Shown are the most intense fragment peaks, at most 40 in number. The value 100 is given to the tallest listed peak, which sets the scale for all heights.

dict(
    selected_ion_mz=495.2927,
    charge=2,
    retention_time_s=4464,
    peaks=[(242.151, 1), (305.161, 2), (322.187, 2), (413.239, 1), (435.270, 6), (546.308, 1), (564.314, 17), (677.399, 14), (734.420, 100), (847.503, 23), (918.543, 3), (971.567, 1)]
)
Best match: LAAGIELFR, 99%
Modifications: none | Molecular formula: C46H76N12O12 | Explained intensity: 84% | Order not fixed by the main ion series: L1-A3, F8-R9
Fragment assignments: y2 = 322.187, y3 = 435.270, y4 = 564.314, y5 = 677.399, y6 = 734.420, y2-17 = 305.161, y4-18 = 546.308, int(AGI) = 242.151, int(GIEL) = 413.239

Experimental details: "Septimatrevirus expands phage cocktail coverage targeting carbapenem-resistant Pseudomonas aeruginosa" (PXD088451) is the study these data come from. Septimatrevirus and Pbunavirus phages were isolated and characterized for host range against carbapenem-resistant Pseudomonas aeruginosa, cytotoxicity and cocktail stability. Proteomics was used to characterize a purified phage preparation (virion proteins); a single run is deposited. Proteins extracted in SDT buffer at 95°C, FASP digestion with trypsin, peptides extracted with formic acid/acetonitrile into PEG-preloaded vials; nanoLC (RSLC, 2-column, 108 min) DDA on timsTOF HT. Proteolysis: trypsin. Recorded on timsTOF HT.